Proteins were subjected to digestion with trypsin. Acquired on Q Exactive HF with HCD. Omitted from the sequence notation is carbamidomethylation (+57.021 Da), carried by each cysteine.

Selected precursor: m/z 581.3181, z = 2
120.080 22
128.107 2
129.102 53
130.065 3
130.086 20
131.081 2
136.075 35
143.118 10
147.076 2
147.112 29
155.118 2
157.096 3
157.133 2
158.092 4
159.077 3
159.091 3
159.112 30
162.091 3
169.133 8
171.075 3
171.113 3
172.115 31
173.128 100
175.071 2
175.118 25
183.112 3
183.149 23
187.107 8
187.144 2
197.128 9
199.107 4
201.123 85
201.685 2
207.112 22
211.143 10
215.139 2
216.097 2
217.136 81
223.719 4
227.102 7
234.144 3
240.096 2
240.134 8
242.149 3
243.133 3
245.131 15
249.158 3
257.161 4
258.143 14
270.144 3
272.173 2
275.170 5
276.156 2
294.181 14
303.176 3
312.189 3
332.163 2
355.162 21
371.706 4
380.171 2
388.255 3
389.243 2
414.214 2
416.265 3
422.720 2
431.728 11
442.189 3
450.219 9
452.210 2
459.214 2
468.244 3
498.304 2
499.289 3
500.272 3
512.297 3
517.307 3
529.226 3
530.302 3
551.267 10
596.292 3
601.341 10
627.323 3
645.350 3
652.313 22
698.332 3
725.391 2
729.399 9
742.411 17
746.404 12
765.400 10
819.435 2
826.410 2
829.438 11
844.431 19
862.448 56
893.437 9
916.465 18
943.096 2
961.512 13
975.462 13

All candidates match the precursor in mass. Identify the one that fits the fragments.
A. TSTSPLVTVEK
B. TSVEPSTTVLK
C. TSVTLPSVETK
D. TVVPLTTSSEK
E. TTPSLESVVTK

Chosen: D (TVVPLTTSSEK). Matched fragment ions of the b and y series: 2 for A, 1 for B, 1 for C, 10 for D and 2 for E.

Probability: 99%
Ion assignments:
y1-H2O 129.10
y1-NH3 130.09
y1 147.11
a2 173.13
b2-H2O 183.11
b2 201.12
y2-H2O 258.14
y2 276.16
int. PLT-H2O 294.18
int. PLT 312.19
y8-H2O 2+ 422.72
y8 2+ 431.73
y4 450.22
int. PLTTS 500.27
y5 551.27
y6 652.31
y7 765.40
y8 862.45
y9 961.51